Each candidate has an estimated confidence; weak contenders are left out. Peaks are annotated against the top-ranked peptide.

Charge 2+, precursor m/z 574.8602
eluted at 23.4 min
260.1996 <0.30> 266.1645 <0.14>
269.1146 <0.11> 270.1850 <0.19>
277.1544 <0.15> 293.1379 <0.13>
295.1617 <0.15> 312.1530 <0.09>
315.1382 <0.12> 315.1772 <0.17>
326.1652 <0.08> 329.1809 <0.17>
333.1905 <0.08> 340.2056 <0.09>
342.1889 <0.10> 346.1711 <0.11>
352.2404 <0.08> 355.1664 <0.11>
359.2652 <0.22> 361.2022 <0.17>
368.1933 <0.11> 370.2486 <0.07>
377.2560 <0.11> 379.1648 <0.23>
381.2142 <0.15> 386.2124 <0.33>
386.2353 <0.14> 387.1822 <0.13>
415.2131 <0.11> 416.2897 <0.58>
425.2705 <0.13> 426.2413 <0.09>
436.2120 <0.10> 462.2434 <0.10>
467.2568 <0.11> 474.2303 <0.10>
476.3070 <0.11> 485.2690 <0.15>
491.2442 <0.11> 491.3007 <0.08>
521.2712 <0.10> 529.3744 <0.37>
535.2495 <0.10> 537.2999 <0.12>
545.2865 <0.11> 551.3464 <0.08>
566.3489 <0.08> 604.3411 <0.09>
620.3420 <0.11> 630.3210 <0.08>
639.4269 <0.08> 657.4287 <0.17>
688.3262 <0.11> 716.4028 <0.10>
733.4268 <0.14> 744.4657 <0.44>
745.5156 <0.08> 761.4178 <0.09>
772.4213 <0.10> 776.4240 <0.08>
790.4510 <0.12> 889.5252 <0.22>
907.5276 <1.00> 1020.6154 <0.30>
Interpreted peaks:
mz,ion
260.20,y2+
359.27,y3+
416.29,y4+
529.37,y5+
657.43,y6+
744.47,y7+
907.53,y8+
1020.62,y9+
620.34,b5+
733.43,b6+
790.45,b7+
889.53,b8+
716.40,b6-NH3+
377.26,a3+
566.35,prec-NH3++
270.19,internal IGV
277.15,internal IY
379.16,internal YSQ
Peptide call: KIYSQIGVIK
Estimated probability: 99%
Modified residues: none
Calculated monoisotopic mass: 1147.6965 Da
Precursor error: +8.1 ppm
Intensity explained: 48%
Cleavages seen: 8 of 9
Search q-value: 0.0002
Source protein: Eukaryotic translation initiation factor 3 subunit B (LOC123452734, F2CS01)
Position in protein: 85-94
Organism: Hordeum vulgare
Observed mass: 1147.706 Da
Stretches of unproven order: I9-K10

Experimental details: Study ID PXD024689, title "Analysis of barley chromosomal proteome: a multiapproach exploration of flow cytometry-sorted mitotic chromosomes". The sample derives from Hordeum vulgare. Formaldehyde-fixed flow-sorted chromosomes were decrosslinked by heat, DNA digested by nuclease, proteins digested with trypsin in-gel or in-solution, peptides fractionated by SCX or reversed-phase microgradient, then nanoLC-MS/MS on a maXis UHR-Q-TOF, top-5 data-dependent CID. Experimental condition: strain: Morex. Digestion of the proteins employed trypsin. Source instrument: maXis.